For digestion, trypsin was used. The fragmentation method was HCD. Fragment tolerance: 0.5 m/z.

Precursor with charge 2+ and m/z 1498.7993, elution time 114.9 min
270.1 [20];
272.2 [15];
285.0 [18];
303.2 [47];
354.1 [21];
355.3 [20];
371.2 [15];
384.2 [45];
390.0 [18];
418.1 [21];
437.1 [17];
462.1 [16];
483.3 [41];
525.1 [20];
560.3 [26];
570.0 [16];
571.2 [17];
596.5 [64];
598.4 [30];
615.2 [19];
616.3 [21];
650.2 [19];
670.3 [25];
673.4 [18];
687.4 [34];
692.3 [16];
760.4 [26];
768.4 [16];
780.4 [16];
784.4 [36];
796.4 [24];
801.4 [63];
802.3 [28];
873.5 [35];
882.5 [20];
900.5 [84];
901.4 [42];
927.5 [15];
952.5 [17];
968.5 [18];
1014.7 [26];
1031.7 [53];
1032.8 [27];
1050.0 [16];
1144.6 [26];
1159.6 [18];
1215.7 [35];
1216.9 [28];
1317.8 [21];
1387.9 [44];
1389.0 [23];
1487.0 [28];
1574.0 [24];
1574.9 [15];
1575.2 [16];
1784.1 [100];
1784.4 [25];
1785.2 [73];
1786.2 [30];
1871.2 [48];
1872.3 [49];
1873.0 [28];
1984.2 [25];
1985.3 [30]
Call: (+57.02)-SGESPTANVLLSPLSVATALSALSLGAEQR
Chance of being right: 0.55
Close rivals: SGE(+57.02)SPTANVLLSPLSVATALSALSLGAEQR (0.10)
The fragments leave the site open.
Annotated peaks (first sequence):
y5 560.3
y6 673.4
y7 760.4
y8 873.5
y10 1031.7
y11 1144.6
y12 1215.7
y14 1387.9
y15 1487.0
y16 1574.0
y18 1784.1
y19 1871.2
y20 1984.2
b6 616.3
b7 687.4
b8 801.4
b9 900.5
y10-NH3 1014.7
b6-H2O 598.4
b7-NH3 670.3
b8-NH3 784.4
b9-H2O 882.5
a3 or y2 303.2
b8 isotope 802.3
b9 isotope 901.4
y10 isotope 1032.8
y12 isotope 1216.9
y14 isotope 1389.0
y16 isotope 1574.9
y19 isotope 1872.3
y20 isotope 1985.3